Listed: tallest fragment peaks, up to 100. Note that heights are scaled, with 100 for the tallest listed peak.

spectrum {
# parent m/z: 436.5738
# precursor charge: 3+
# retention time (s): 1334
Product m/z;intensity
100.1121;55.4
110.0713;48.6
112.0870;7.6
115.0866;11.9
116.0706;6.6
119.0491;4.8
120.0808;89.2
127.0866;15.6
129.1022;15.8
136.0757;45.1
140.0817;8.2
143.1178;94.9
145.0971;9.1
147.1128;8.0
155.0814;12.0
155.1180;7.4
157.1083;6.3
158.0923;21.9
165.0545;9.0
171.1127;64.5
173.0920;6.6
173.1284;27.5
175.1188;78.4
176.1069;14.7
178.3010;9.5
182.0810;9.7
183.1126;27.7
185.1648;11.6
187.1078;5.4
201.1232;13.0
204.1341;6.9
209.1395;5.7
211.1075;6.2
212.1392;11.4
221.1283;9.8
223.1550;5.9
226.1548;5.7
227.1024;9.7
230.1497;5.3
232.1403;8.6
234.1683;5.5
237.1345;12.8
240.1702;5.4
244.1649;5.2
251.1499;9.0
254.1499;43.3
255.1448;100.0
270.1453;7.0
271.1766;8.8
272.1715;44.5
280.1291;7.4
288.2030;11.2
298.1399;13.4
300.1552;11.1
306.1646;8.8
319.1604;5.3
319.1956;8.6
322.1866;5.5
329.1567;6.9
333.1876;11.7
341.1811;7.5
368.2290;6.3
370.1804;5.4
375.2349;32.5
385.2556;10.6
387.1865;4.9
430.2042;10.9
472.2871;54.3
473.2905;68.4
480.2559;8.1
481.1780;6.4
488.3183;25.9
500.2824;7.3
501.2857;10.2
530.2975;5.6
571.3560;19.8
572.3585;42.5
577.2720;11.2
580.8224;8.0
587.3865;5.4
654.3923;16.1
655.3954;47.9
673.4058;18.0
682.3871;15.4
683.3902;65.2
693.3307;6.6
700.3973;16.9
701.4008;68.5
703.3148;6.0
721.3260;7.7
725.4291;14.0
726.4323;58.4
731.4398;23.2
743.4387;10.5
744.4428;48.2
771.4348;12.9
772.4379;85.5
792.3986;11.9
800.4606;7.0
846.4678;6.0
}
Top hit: FTGRDGSVISIR, high, 99%
Modified residues: none | Monoisotopic mass: 1306.6993 Da | Precursor mass error: +0.2 ppm | Share of listed intensity explained: 18% | Cleavages seen: 9 of 11 | Termini: one end was not made by the enzyme
Fragment matches: 175.12 [y1+ +R]; 288.20 [y2+ +I]; 375.23 [y3+ +S]; 488.32 [y4+ +I]; 587.39 [y5+ +V]; 731.44 [y7+ +GS]; 846.47 [y8+ +D]; 530.30 [y10++ +GR]; 580.82 [y11++ +T]; 577.27 [b5+]; 721.33 [b7+ +GS]; 157.11 [y1-H2O+]; 158.09 [y1-NH3+]; 271.18 [y2-NH3+]; 703.31 [b7-H2O+]; 221.13 [a2+]; 693.33 [a7+]; 112.09 [Imm-R-NH3]; 120.08 [Imm-F]

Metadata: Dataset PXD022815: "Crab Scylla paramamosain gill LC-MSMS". The sample analysed here came from Scylla paramamosain. Proteins were cut into peptides with trypsin. MS/MS on Orbitrap Fusion Lumos, fragmentation by HCD.